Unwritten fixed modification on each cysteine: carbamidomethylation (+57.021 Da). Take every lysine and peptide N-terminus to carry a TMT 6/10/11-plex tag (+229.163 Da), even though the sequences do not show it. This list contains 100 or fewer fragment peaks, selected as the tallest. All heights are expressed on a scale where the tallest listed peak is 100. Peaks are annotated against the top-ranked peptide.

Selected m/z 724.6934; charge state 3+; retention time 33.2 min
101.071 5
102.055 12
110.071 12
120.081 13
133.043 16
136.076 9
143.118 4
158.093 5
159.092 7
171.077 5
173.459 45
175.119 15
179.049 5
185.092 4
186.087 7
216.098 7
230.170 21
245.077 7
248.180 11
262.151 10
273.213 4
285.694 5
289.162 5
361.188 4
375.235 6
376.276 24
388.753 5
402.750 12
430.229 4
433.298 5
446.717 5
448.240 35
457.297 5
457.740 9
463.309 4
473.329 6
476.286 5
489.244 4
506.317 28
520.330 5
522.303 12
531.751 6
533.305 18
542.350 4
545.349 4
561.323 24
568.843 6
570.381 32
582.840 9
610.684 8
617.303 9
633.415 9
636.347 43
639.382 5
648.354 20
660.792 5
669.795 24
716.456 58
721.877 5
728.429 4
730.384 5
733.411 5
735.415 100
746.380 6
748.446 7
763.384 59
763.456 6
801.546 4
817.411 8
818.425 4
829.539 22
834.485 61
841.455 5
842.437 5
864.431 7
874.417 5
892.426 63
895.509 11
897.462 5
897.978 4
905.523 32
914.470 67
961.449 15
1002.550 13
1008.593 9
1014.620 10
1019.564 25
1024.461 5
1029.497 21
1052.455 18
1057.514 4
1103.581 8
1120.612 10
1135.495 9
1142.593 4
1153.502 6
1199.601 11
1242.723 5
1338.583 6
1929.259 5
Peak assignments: 102.055 (Imm-E), 120.081 (Imm-F), 133.043 (Imm-C(cam)), 158.093 (y1-17), 159.092 (Imm-W), 175.119 (y1), 186.087 (int(NA)), 216.098 (int(TN)), 230.170 (intact tag), 245.077 (int(DE)), 262.151 (y2), 361.188 (int(VNF)), 375.235 (y3), 448.240 (b1), 522.303 (y4), 561.323 (b2), 636.347 (y5), 648.354 (b3), 735.415 (y6), 763.384 (b4), 834.485 (y7), 864.431 (a5), 874.417 (b5-18), 892.426 (b5), 905.523 (y8), 1019.564 (y9), 1024.461 (a6), 1052.455 (b6), 1103.581 (y10-17), 1120.612 (y10), 1135.495 (b7-18), 1153.502 (b7), 1338.583 (b9)
First choice: W[+31.9898]LSDECTNAVVNFLSR - 90%
Mods: dioxidation on W1 | Elemental formula: C91[13C]4H147N24[15N]O31S | Theoretical neutral mass: 2171.0520 Da | Error: +2.9 ppm | Bonds covered: 15 of 15 | From protein: Enoyl-CoA delta isomerase 2 (ECI2, O75521) | Protein's organism: Homo sapiens | Order not shown by the fragments: none

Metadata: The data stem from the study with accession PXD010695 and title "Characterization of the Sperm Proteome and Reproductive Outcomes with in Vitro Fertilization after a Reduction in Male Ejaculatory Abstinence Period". The analysed material came from Homo sapiens. The sample: material: sperm from semen; clinical group: normal. The protease here was trypsin. MS2 spectra: HCD, acquired on Orbitrap Fusion.